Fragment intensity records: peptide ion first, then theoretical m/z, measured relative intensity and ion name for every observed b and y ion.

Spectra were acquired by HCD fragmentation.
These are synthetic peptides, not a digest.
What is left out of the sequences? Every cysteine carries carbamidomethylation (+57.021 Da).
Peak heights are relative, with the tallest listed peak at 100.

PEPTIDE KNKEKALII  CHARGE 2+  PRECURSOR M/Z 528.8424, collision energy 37
132.102 (51) = y1
243.145 (33) = b2
245.186 (69) = y2
350.211 (13) = b6++
371.240 (24) = b3
406.753 (89) = b7++
463.295 (64) = b8++
500.283 (22) = b4
557.402 (13) = y5
628.378 (27) = b5
699.415 (38) = b6
812.499 (100) = b7
814.540 (16) = y7
925.583 (13) = b8
928.583 (13) = y8

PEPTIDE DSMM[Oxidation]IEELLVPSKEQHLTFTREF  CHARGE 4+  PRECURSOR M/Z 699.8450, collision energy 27
166.086 (23) = y1
203.066 (9) = b2
334.107 (5) = b3
451.230 (1) = y3
481.142 (11) = b4
540.611 (27) = y13+++
573.634 (6) = y14+++
589.801 (2) = y9++
594.226 (3) = b5
649.023 (2) = y16+++
692.037 (3) = y17+++
718.370 (2) = y11++
735.051 (19) = y18+++
745.367 (5) = b13++
761.886 (3) = y12++
772.746 (30) = y19+++
800.394 (14) = y6
810.412 (100) = y13++
821.758 (30) = y20+++
859.947 (23) = y14++
865.438 (13) = y21+++
894.449 (3) = y22+++
913.478 (4) = y7
916.489 (10) = y15++
965.395 (8) = b8
973.031 (5) = y16++
1037.552 (3) = y17++
1078.479 (4) = b9
1102.073 (3) = y18++

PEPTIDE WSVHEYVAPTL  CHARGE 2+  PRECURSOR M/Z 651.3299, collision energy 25
132.102 (5) = y1
233.150 (10) = y2
330.202 (93) = y3
401.239 (16) = y4
451.214 (3) = b7++
486.732 (4) = b8++
510.246 (2) = b4
535.259 (10) = b9++
585.783 (10) = b10++
639.289 (7) = b5
802.352 (7) = b6
901.420 (29) = b7
972.457 (100) = b8
1170.558 (5) = b10

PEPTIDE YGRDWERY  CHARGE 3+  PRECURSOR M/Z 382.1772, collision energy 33
182.081 (10) = y1
338.182 (19) = y2
462.720 (5) = y6++
467.225 (22) = y3
482.225 (5) = b7++
491.230 (100) = y7++
492.220 (11) = b4
653.304 (13) = y4
768.331 (14) = y5

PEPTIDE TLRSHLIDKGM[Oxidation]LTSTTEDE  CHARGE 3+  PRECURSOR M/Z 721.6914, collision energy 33
148.060 (100) = y1
186.124 (7) = b3++
215.139 (6) = b2
263.087 (79) = y2
298.169 (10) = b5++
354.711 (12) = b6++
371.240 (11) = b3
411.253 (9) = b7++
458.272 (7) = b4
468.767 (7) = b8++
561.325 (8) = b10++
595.331 (45) = b5
634.843 (13) = b11++
691.385 (18) = b12++
708.415 (33) = b6
741.909 (10) = b13++
785.424 (15) = b14++
821.499 (46) = b7
835.948 (19) = b15++
936.526 (45) = b8
950.993 (15) = b17++
1008.507 (8) = b18++
1064.621 (6) = b9

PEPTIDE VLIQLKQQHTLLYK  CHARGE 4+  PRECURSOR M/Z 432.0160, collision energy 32
147.113 (70) = y1
213.160 (36) = b2
310.176 (94) = y2
387.729 (9) = y6++
423.260 (36) = y3
467.273 (19) = y11+++
504.968 (53) = y12+++
515.788 (8) = y8++
536.344 (30) = y4
542.663 (11) = y13+++
579.835 (66) = y9++
636.377 (100) = y10++
637.392 (62) = y5
700.406 (62) = y11++
756.948 (26) = y12++
774.451 (34) = y6
902.509 (23) = y7
1030.568 (38) = y8
1158.663 (15) = y9
1271.747 (2) = y10

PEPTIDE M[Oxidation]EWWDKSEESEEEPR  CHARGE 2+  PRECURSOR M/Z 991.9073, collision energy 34
175.119 (19) = y1
272.172 (100) = y2
277.085 (39) = b2
463.165 (49) = b3
530.257 (18) = y4
610.276 (11) = y10++
667.789 (17) = y11++
746.332 (34) = y6
760.829 (9) = y12++
853.868 (31) = y13++
875.374 (35) = y7
1004.417 (16) = y8
1091.449 (98) = y9
1219.544 (56) = y10
1334.571 (69) = y11
1520.650 (38) = y12

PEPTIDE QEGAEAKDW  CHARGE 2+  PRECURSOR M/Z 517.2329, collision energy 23
205.097 (29) = y1
258.108 (49) = b2
315.130 (4) = b3
320.124 (31) = y2
324.653 (4) = y5++
360.172 (6) = y6++
386.167 (6) = b4
388.682 (19) = y7++
415.188 (4) = b8++
448.219 (35) = y3
453.204 (2) = y8++
515.210 (4) = b5
519.256 (100) = y4
648.299 (75) = y5
714.342 (4) = b7
719.336 (11) = y6
776.357 (82) = y7
829.369 (9) = b8
905.400 (8) = y8

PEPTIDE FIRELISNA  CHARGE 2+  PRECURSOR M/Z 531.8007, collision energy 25
204.098 (26) = y2
261.160 (5) = b2
291.130 (30) = y3
330.197 (5) = b5++
386.739 (9) = b6++
404.214 (6) = y4
417.261 (4) = b3
430.255 (6) = b7++
487.277 (9) = b8++
546.303 (3) = b4
659.388 (36) = b5
772.472 (100) = b6
802.442 (11) = y7
859.504 (49) = b7
915.526 (1) = y8
973.547 (7) = b8

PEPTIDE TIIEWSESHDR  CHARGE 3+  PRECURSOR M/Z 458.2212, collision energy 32
175.119 (35) = y1
214.106 (2) = y3++
215.139 (100) = b2
257.622 (5) = y4++
290.146 (11) = y2
322.143 (2) = y5++
328.223 (2) = b3
365.659 (13) = y6++
427.205 (16) = y3
458.699 (30) = y7++
514.237 (72) = y4
523.220 (10) = y8++
579.762 (8) = y9++
643.279 (29) = y5
730.311 (91) = y6
916.391 (73) = y7
1045.433 (22) = y8

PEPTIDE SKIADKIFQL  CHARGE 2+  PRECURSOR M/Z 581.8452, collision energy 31
132.102 (21) = y1
216.134 (100) = b2
260.160 (12) = y2
329.218 (44) = b3
400.255 (11) = b4
407.229 (10) = y3
515.282 (11) = b5
516.298 (6) = b9++
538.329 (10) = y9++
643.377 (11) = b6
648.408 (8) = y5
756.461 (15) = b7
763.435 (21) = y6
834.472 (75) = y7
947.556 (68) = y8

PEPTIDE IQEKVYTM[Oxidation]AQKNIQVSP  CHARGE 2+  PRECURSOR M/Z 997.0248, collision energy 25
116.071 (2) = y1
203.103 (4) = y2
242.150 (7) = b2
371.193 (5) = b3
430.230 (8) = y4
499.287 (6) = b4
598.356 (15) = b5
725.872 (4) = b12++
761.419 (12) = b6
782.414 (8) = b13++
785.452 (2) = y7
846.443 (28) = b14++
862.467 (5) = b7
876.453 (5) = y15++
895.977 (93) = b15++
939.493 (100) = b16++
1009.502 (3) = b8
1080.539 (4) = b9
1208.598 (6) = b10
1232.630 (3) = y11
1336.693 (3) = b11
1395.694 (5) = y12
1563.820 (4) = b13

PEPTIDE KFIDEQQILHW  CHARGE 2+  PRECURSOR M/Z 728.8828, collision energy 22
205.097 (12) = y1
276.171 (7) = b2
342.156 (34) = y2
389.255 (7) = b3
455.240 (12) = y3
501.766 (1) = b8++
504.282 (15) = b4
558.308 (1) = b9++
568.324 (5) = y4
626.838 (100) = b10++
633.324 (5) = b5
664.835 (5) = y10++
696.383 (6) = y5
761.383 (4) = b6
824.441 (5) = y6
889.441 (5) = b7
953.484 (11) = y7
1002.525 (10) = b8
1068.511 (14) = y8
1115.609 (34) = b9
1181.595 (15) = y9
1328.663 (15) = y10

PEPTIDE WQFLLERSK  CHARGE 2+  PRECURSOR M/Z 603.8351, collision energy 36
147.113 (2) = y1
234.145 (3) = y2
315.145 (33) = b2
390.246 (11) = y3
446.766 (1) = y7++
462.214 (7) = b3
519.289 (13) = y4
632.373 (28) = y5
745.457 (36) = y6
892.525 (100) = y7
1020.584 (17) = y8